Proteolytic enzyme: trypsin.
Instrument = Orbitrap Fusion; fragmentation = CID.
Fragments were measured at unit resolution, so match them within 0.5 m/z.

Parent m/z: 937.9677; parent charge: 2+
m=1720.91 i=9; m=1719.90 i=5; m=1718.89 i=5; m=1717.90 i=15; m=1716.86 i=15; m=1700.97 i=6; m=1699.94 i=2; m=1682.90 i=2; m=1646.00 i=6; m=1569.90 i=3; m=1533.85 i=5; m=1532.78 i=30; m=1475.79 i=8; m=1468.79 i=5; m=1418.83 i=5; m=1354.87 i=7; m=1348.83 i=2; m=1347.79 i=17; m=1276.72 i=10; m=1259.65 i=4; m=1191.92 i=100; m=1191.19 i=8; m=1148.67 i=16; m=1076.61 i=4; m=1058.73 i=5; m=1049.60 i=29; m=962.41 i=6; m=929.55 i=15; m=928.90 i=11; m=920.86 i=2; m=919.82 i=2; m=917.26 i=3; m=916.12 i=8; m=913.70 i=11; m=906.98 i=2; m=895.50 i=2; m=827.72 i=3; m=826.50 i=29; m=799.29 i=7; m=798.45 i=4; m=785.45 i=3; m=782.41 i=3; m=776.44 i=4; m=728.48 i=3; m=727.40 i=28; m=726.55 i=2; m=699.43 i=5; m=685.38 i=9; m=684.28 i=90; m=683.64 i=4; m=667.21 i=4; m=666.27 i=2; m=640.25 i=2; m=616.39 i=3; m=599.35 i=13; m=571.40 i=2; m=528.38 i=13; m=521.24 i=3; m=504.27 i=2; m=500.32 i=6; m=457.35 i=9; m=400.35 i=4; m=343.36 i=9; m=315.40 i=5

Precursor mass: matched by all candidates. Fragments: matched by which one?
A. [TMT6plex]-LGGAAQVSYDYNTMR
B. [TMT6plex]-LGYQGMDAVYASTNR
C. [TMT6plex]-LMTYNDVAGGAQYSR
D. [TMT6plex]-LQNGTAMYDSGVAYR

Candidate A: [TMT6plex]-LGGAAQVSYDYNTMR.

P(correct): 99%
Explained peaks:
a1: 315.40
b1: 343.36
b2: 400.35
b3: 457.35
a4: 500.32
y4-NH3: 504.27
y4: 521.24
b4: 528.38
a5: 571.40
b5: 599.35
y5: 684.28
y5 isotope: 685.38
a6: 699.43
b6: 727.40
b6 isotope: 728.48
y6-NH3: 782.41
y6: 799.29
b7: 826.50
b8-H2O: 895.50
b8: 913.70
parent-H2O++: 928.90
y7: 962.41
y8: 1049.60
b9-H2O: 1058.73
b9: 1076.61
y9: 1148.67
b10: 1191.92
y10-NH3: 1259.65
y10: 1276.72
y11: 1347.79
y11 isotope: 1348.83
b11: 1354.87
y12: 1418.83
b12: 1468.79
y13: 1475.79
y14: 1532.78
y14 isotope: 1533.85
b13: 1569.90
b14-H2O: 1682.90
b14: 1700.97